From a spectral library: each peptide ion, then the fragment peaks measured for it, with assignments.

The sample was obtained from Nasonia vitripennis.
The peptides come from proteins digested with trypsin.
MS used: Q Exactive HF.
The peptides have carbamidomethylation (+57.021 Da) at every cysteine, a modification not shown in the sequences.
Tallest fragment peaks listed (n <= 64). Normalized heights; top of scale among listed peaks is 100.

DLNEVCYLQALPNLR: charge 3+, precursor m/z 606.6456
```text
129.102;13
130.087;7
133.043;2 [immonium C(cam)]
136.075;80 [immonium Y]
141.102;2
147.112;8
175.118;12 [y1+]
183.112;5
186.124;4
187.071;4
191.118;4
199.180;5
201.123;49 [a2+]
212.103;5 [int PN]
217.135;8
219.112;4
226.082;4 [int NE-H2O]
228.134;4 [int LN]
229.117;14 [b2+]
230.114;4
242.149;6 [int LQ]
244.093;11 [int NE]
245.131;5
249.160;4
250.152;10 [y4++]
260.106;2 [int VC]
261.156;9
265.117;5
283.143;62
296.106;4 [int CY-CO]
311.138;24
324.101;7 [int CY]
325.149;2 [b3-H2O+]
343.160;12 [b3+]
382.173;8
397.236;5
402.241;4 [y3+]
408.222;16
472.201;9 [b4+]
482.274;9 [y4-NH3+]
499.297;100 [y4+]
537.261;7
539.328;4
571.267;7 [b5+]
601.287;7
612.381;25 [y5+]
683.418;51 [y6+]
684.307;13
685.325;4
704.291;2
731.301;7 [b6+]
764.378;4
794.449;10 [y7-NH3+]
811.478;40 [y7+]
831.402;23
854.501;3
877.336;4 [b7-NH3+]
894.360;8 [b7+]
902.439;59
924.560;10 [y8+]
967.556;4
1049.506;11
1087.619;5 [y9+]
1247.649;4 [y10+]
```
Posterior probability: 99%

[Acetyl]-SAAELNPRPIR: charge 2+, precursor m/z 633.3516
```text
110.071;29
112.087;8 [immonium R-NH3]
120.080;28
121.814;6
129.102;35
136.075;25
143.117;8
147.113;8
173.092;7 [a2+]
175.118;100 [y1+]
183.075;28 [b2-H2O+]
185.165;24
199.180;58
201.087;32 [b2+]
201.123;10
213.159;37
215.138;12 [int EL-CO]
227.175;31
231.124;7
243.134;10 [int EL]
272.124;54 [b3+]
276.168;20
319.707;24 [y5++]
338.181;11
369.195;7
385.253;35 [y3+]
392.709;7
401.166;64 [b4+]
433.268;48 [y7++]
437.249;35
447.732;9
514.245;11 [b5+]
568.827;8 [y10++]
621.382;55 [y5-NH3+]
624.347;39 [prec-H2O++]
637.373;19
638.408;8 [y5+]
668.311;25
735.423;41 [y6-NH3+]
739.346;12
784.390;13
813.473;10
848.483;29
881.448;26 [b8+]
912.464;28
939.461;21
977.518;50
1041.515;40
1063.588;26 [a10+]
1091.586;41 [b10+]
1109.604;8
```
Posterior probability: 99%

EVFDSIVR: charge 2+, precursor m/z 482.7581
```text
70.066;13
72.081;23 [immonium V]
74.061;5
84.045;7 [immonium E-H2O]
84.081;9
86.097;100 [immonium L/I]
87.055;3
101.071;5
102.055;7 [a1+]
110.071;12
120.081;68 [immonium F]
129.102;15
130.087;5
136.075;10
143.118;7
147.113;9
157.133;13
171.112;4
173.129;3
175.119;17 [y1+]
183.112;21
183.149;3
185.128;3
185.164;6 [int IV-CO]
187.143;9
197.128;2
199.180;31
201.123;40 [a2+]
211.108;7 [b2-H2O+]
213.158;2 [int IV]
215.138;5
217.096;2
217.135;3
227.175;8
229.117;8 [b2+]
233.163;2
235.106;5 [int FD-CO]
243.108;5
251.150;3
254.150;3
263.102;10 [int FD]
274.186;8 [y2+]
284.171;4
285.100;4
294.180;3
312.128;3
332.122;3 [int FDS-H2O]
350.133;2 [int FDS]
368.701;3 [y6++]
387.270;6 [y3+]
400.126;4
425.214;3
474.303;29 [y4+]
494.296;5
560.227;3
571.321;3 [y5-H2O+]
582.236;3
589.330;29 [y5+]
641.315;3
719.373;4 [y6-NH3+]
736.397;47 [y6+]
736.548;2
741.396;2
849.474;4
```
Posterior probability: 99%